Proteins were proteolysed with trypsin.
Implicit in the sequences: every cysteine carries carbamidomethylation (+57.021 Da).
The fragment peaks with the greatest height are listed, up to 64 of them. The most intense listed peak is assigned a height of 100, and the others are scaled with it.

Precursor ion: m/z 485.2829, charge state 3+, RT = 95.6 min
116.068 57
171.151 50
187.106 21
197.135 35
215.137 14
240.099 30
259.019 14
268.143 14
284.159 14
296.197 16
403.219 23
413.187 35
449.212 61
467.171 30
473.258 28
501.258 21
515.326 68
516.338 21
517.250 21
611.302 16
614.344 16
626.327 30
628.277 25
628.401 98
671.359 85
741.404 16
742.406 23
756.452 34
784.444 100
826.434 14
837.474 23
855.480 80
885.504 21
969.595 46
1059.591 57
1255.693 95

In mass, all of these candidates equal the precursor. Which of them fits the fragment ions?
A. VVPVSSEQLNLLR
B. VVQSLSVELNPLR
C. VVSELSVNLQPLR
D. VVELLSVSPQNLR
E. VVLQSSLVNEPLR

Option A, VVPVSSEQLNLLR. A count of matched b and y ions gives 6 for A, 2 for B, 1 for C, 1 for D and 2 for E.

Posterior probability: 98%
Marked peaks: 1255.693: y11; 515.326: y4; 1059.591: y9; 171.151: a2; 885.504: y7; 296.197: b3; 284.159: PVS internal; 826.434: b8